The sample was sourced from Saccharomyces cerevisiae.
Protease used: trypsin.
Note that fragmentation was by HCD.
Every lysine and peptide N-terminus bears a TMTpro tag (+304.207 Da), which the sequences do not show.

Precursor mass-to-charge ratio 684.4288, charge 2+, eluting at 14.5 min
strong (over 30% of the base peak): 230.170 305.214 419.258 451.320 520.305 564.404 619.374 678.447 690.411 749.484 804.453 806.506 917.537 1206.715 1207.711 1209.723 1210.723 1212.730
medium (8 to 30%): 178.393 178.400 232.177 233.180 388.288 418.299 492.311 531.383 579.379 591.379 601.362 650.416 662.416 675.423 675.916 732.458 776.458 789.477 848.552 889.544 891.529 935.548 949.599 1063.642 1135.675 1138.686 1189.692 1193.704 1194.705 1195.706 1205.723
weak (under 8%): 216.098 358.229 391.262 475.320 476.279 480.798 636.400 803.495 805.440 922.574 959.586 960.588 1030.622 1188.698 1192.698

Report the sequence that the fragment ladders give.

In neutral form, the 2+ precursor at m/z 684.4288 has a mass of 1366.843 Da.

y series from the C-terminal end, starting value H2O + H+ (19.018):
y1 451.320: +432.302 = K(+304.21)
y2 564.404: +113.084 = L/I
y3 678.447: +114.043 = N
y4 749.484: +71.037 = A
y5 848.552: +99.068 = V
y6 949.599: +101.047 = T
Mass difference, last y ion to MH+: 418.25 = N with the terminal +304.21

b series, read from the N-terminus, beginning at a proton (1.007):
b1 419.258: +418.251 = N with the terminal +304.21
b2 520.305: +101.047 = T
b3 619.374: +99.069 = V
b4 690.411: +71.037 = A
b5 804.453: +114.042 = N
b6 917.537: +113.084 = L/I
From the final b ion to the full peptide (MH+, water subtracted): 432.30 = K(+304.21)

Record: peptide NTVANLK, matched; mass 1366.843 Da, calculated. The steps do not tell L from I, so the letters chosen there are not shown by the ladders.

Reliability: 99%
Fragment matches: 305.214 = whole tag | 391.262 = a1 | 419.258 = b1 | 451.320 = y1 | 492.311 = a2 | 520.305 = b2 | 564.404 = y2 | 591.379 = a3 | 601.362 = b3-H2O | 619.374 = b3 | 662.416 = a4 | 675.423 = prec-H2O^2 | 675.916 = prec-NH3^2 | 678.447 = y3 | 690.411 = b4 | 732.458 = y4-NH3 | 749.484 = y4 | 776.458 = a5 | 804.453 = b5 | 848.552 = y5 | 889.544 = a6 | 917.537 = b6 | 949.599 = y6